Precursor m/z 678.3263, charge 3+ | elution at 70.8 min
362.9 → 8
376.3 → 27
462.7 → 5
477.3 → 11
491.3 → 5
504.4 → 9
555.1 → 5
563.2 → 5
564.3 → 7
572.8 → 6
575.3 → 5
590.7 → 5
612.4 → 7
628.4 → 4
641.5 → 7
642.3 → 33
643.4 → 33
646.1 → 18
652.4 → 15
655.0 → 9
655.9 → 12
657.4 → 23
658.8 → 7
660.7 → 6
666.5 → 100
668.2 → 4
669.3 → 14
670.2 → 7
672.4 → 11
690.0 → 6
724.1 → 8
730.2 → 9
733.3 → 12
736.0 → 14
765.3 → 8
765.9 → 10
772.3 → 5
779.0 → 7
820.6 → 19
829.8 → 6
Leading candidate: [TMT6plex]-QC[Carbamidomethyl]GNIFC[Carbamidomethyl]AEC[Carbamidomethyl]STK[TMT6plex] (0.90)
Monoisotopic mass: 2031.9582 Da; Intensity explained: 16%; Protein: Early endosome antigen 1 (Eea1, Q8BL66); Organism: Mus musculus; Neutral mass: 2031.957 Da; Order taken from the database: Q1-G3, N4-C7
What each peak is:
362.9 → 8 [y4^2]
376.3 → 27 [y1]
462.7 → 5 [y6^2]
477.3 → 11 [y2]
491.3 → 5 [n/a]
504.4 → 9 [n/a]
555.1 → 5 [n/a]
563.2 → 5 [n/a]
564.3 → 7 [y3]
572.8 → 6 [n/a]
575.3 → 5 [b3]
590.7 → 5 [b8^2]
612.4 → 7 [n/a]
628.4 → 4 [n/a]
641.5 → 7 [n/a]
642.3 → 33 [n/a]
643.4 → 33 [n/a]
646.1 → 18 [n/a]
652.4 → 15 [n/a]
655.0 → 9 [n/a]
655.9 → 12 [n/a]
657.4 → 23 [n/a]
658.8 → 7 [n/a]
660.7 → 6 [n/a]
666.5 → 100 [n/a]
668.2 → 4 [n/a]
669.3 → 14 [n/a]
670.2 → 7 [n/a]
672.4 → 11 [n/a]
690.0 → 6 [n/a]
724.1 → 8 [n/a]
730.2 → 9 [y10^2]
733.3 → 12 [n/a]
736.0 → 14 [n/a]
765.3 → 8 [n/a]
765.9 → 10 [n/a]
772.3 → 5 [n/a]
779.0 → 7 [b11^2]
820.6 → 19 [n/a]
829.8 → 6 [n/a]

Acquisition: Sampled organism(s): Mus musculus. Protein digestion was performed with trypsin. Fragmentation mode: CID. Expect fragment mass errors of up to 0.5 m/z.